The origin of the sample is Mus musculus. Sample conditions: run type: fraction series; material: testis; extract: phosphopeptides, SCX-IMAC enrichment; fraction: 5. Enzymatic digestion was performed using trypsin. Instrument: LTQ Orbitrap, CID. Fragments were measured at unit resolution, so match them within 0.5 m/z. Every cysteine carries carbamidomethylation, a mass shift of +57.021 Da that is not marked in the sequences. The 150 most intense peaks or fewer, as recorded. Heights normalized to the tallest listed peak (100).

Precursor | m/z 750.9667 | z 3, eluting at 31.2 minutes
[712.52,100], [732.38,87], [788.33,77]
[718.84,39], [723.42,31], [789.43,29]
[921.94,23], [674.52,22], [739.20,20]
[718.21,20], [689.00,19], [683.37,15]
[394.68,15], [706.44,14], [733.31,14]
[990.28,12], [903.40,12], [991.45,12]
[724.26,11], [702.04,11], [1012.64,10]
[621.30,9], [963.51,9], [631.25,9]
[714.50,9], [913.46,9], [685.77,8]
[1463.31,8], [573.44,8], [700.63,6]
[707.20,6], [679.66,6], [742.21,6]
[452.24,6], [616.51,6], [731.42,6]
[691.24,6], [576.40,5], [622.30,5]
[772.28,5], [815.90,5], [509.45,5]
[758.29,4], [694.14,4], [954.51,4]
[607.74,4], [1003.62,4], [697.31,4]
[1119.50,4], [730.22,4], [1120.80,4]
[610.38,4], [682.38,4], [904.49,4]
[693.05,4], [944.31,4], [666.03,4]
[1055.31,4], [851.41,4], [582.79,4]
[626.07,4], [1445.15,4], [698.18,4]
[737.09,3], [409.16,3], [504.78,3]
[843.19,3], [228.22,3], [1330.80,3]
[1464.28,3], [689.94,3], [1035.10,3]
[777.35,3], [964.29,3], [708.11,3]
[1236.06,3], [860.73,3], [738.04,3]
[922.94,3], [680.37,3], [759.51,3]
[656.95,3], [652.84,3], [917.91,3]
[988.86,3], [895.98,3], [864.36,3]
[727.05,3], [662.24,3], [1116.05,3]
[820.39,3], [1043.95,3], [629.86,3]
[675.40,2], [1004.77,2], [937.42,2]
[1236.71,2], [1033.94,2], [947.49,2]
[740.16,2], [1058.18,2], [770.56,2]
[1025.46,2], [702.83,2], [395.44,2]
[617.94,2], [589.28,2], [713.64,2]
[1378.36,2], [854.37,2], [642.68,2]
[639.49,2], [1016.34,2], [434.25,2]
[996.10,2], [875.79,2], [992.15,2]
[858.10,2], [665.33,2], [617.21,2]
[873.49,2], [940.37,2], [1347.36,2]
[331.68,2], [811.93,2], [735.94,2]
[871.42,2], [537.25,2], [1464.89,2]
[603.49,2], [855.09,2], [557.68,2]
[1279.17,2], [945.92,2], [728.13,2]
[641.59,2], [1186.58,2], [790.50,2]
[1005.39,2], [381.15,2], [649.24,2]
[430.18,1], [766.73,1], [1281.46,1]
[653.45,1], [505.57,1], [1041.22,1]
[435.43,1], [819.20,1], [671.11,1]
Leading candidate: VKT(ph)PDSS(ph)PCESDPDAASSIK [0.95]
Molecular formula: C85H141N23O42P2S
Precursor mass error: -0.8 ppm
Bonds covered: 10 of 19
Measured neutral mass: 2249.878 Da
Peak annotations:
* 228.22 = b2
* 394.68 = y8 2+
* 409.16 = b3
* 434.25 = y4
* 576.40 = y6
* 621.30 = b5
* 631.25 = b10 2+ or y12-H2O 2+
* 683.37 = b12-H3PO4 2+
* 689.00 = y13 2+
* 723.42 = y14-H3PO4 2+ or b12-H2O 2+
* 732.38 = b12 2+
* 777.35 = b7-H3PO4
* 788.33 = y8
* 815.90 = y15 2+
* 903.40 = y9
* 904.49 = y9 iso1
* 921.94 = y17 2+
* 947.49 = b18-H3PO4 2+
* 963.51 = y18-H3PO4 2+
* 990.28 = y10
* 1012.64 = y18 2+
* 1119.50 = y11
* 1463.31 = b12
* 1464.28 = b12 iso1